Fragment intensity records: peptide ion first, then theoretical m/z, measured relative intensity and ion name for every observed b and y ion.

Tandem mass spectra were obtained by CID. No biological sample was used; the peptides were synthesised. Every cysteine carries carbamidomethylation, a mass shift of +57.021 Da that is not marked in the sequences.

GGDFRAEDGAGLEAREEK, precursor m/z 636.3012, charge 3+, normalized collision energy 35
203.10	1	y3^2
230.08	2	b3
267.13	1	b5^2
276.16	18	y2
281.15	1	y4^2
316.67	6	y5^2
367.17	2	b7^2
377.15	4	b4
381.19	5	y6^2
405.20	3	y3
437.74	8	y7^2
453.19	3	b9^2
466.25	25	y8^2
488.71	7	b10^2
501.76	6	y9^2
517.22	5	b11^2
530.28	86	y10^2
533.25	15	b5
561.30	19	y4
587.79	15	y11^2
604.28	42	b6
632.34	1	y5
652.31	2	y12^2
687.83	5	y13^2
733.33	13	b7
751.85	10	b15^2
761.38	42	y6
765.88	11	y14^2
816.37	100	b16^2
839.41	3	y15^2
848.35	52	b8
874.46	10	y7
880.90	63	b17^2
905.37	8	b9
925.44	1	y17^2
931.48	17	y8
976.41	15	b10
1002.52	2	y9
1033.43	22	b11
1059.54	4	y10
1146.52	4	b12
1174.57	2	y11
1275.56	5	b13
1346.60	1	b14

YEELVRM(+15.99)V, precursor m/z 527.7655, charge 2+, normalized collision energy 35
265.12	52	y2
293.11	59	b2
317.19	1	y5^2
381.71	2	y6^2
395.71	3	b6^2
421.22	65	y3
422.16	41	b3
446.23	3	y7^2
469.23	67	b7^2
520.29	41	y4
535.24	10	b4
633.38	38	y5
634.31	31	b5
762.42	100	y6
790.41	18	b6
891.46	5	y7
937.44	4	b7

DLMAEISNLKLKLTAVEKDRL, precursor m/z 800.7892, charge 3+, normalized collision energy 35
229.12	2	b2
266.17	1	y4^2
288.20	5	y2
360.16	9	b3
380.22	1	y6^2
403.23	4	y3
431.20	4	b4
466.26	3	y8^2
522.81	3	y9^2
531.32	8	y4
558.29	1	b10^2
560.24	9	b5
586.85	5	y10^2
614.83	5	b11^2
643.40	9	y11^2
660.37	14	y5
673.32	5	b6
707.44	12	y12^2
735.42	20	b13^2
759.44	18	y6
760.35	8	b7
763.99	19	y13^2
785.95	5	b14^2
821.01	13	y14^2
821.47	13	b15^2
830.47	12	y7
864.52	65	y15^2
874.40	2	b8
921.06	64	y16^2
931.52	18	y8
935.52	3	b17^2
985.59	68	y17^2
987.48	8	b9
999.57	4	b18^2
1021.10	100	y18^2
1044.60	11	y9
1057.08	11	b19^2
1086.62	51	y19^2
1115.58	1	b10
1135.13	3	b20^2
1143.17	1	y20^2
1172.70	3	y10
1228.66	5	b11
1285.78	3	y11
1356.76	2	b12
1413.88	1	y12
1469.84	1	b13
1526.96	1	y13
1570.89	1	b14
1641.92	1	b15

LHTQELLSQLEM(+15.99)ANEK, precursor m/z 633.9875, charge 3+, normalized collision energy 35
195.60	1	y3^2
231.12	1	y4^2
251.15	3	b2
276.16	5	y2
304.64	1	y5^2
352.20	1	b3
361.70	4	b6^2
369.16	4	y6^2
390.20	21	y3
418.24	25	b7^2
425.70	12	y7^2
461.24	33	y4
461.75	33	b8^2
480.26	7	b4
489.73	10	y8^2
525.78	43	b9^2
533.25	37	y9^2
582.32	47	b10^2
589.79	6	y10^2
608.27	31	y5
609.30	16	b5
646.85	9	b11^2
710.85	1	y12^2
720.36	35	b12^2
722.38	28	b6
737.31	100	y6
755.88	33	b13^2
812.90	25	b14^2
825.41	4	y14^2
835.47	43	b7
850.40	42	y7
877.42	42	b15^2
922.50	9	b8
978.46	9	y8
1050.56	18	b9
1065.49	12	y9
1163.64	4	b10
1178.57	1	y10
1292.68	1	b11

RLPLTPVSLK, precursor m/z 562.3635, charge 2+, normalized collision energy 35
260.20	20	y2
270.19	10	b2
291.19	1	b5^2
322.70	1	y6^2
339.72	9	b6^2
347.23	48	y3
367.25	4	b3
379.24	7	y7^2
389.25	5	b7^2
427.77	6	y8^2
432.77	19	b8^2
446.30	3	y4
480.33	28	b4
484.31	2	y9^2
489.31	2	b9^2
543.35	61	y5
581.38	100	b5
644.40	11	y6
678.43	2	b6
757.48	1	y7
777.50	86	b7
854.53	26	y8
864.53	81	b8
967.62	16	y9
977.61	89	b9

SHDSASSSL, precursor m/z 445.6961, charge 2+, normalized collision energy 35
132.10	17	y1
214.08	1	b4^2
219.13	43	y2
225.10	2	b2
293.12	1	b6^2
306.17	19	y3
336.63	3	b7^2
340.13	21	b3
380.15	65	b8^2
393.20	16	y4
402.18	9	y8^2
464.24	2	y5
498.19	42	b5
551.27	1	y6
585.23	39	b6
666.29	2	y7
672.26	48	b7
759.29	100	b8
803.35	1	y8